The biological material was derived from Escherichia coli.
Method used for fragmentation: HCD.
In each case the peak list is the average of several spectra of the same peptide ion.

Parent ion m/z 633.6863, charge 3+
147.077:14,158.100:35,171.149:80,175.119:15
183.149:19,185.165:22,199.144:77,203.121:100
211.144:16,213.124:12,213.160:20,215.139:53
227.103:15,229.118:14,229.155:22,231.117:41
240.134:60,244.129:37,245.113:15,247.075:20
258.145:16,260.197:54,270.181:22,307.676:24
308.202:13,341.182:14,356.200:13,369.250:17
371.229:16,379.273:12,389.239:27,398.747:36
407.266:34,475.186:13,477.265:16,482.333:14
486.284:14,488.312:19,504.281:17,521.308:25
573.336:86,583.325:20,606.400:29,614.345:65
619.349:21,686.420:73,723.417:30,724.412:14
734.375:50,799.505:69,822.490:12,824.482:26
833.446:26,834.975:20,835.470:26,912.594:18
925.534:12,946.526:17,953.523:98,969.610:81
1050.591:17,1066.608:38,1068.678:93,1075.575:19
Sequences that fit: {"MVVRQPLELVDMVEKL": 0.99}
PTMs: none | Calculated mass: 1898.0369 Da | Share of listed intensity explained: 37% | Bond coverage: 12 of 15 | Protein match: Small ribosomal subunit protein uS9 (rpsI, P0A7X3) | Position in protein: 46-61
Peak annotations: a2+ (203.12) | b2+ (231.12) | y2+ (260.20) | b5++ (307.68) | b6++ (356.20) | y3-H2O+ (371.23) | y3+ (389.24) | internal DMVE (475.19) | b8++ (477.27) | b4+ (486.28) | y4+ (488.31) | b5+ (614.35) | y5+ (619.35) | y6+ (734.38) | b7+ (824.48) | y7+ (833.45) | y14++ (834.98) | y14++ iso1 (835.47) | a8+ (925.53) | y8+ (946.53) | b8+ (953.52) | b9+ (1066.61) | y9+ (1075.58)